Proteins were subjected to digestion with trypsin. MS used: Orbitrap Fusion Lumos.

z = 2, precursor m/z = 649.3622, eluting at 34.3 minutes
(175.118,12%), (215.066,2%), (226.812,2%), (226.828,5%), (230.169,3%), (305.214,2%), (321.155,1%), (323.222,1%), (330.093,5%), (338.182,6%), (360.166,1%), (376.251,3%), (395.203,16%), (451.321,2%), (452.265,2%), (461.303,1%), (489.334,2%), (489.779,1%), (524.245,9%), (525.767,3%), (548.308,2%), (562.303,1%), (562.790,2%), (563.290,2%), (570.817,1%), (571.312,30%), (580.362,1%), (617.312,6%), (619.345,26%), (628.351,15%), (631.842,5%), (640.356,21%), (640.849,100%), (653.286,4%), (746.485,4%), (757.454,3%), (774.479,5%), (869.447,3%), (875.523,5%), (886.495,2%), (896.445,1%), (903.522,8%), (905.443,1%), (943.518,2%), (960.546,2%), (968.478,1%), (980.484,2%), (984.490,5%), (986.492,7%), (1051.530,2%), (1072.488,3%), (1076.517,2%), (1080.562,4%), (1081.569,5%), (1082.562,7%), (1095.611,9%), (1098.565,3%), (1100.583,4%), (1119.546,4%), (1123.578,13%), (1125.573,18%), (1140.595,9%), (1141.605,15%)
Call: (+304.21)-ALREEGYR (confidence 99%)
Modified residues: a TMTpro tag on the N-terminus | Mass error: -1.0 ppm | Matched intensity: 47% | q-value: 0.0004 | Measured neutral mass: 1296.710 Da | Residues whose order the peaks leave open: none
Assignments: y1 at 175.12 | intact tag at 305.21 | y2-NH3 at 321.16 | y2 at 338.18 | b1 at 376.25 | y3 at 395.20 | b5^2 at 452.27 | b2 at 489.33 | y4 at 524.25 | b7^2 at 562.30 | p-H2O^2 at 640.36 | p-NH3^2 at 640.85 | y5 at 653.29 | a4 at 746.49 | b4-NH3 at 757.45 | b4 at 774.48 | a5 at 875.52 | b5-NH3 at 886.50 | b5 at 903.52 | y7-NH3 at 905.44 | b6-NH3 at 943.52 | b6 at 960.55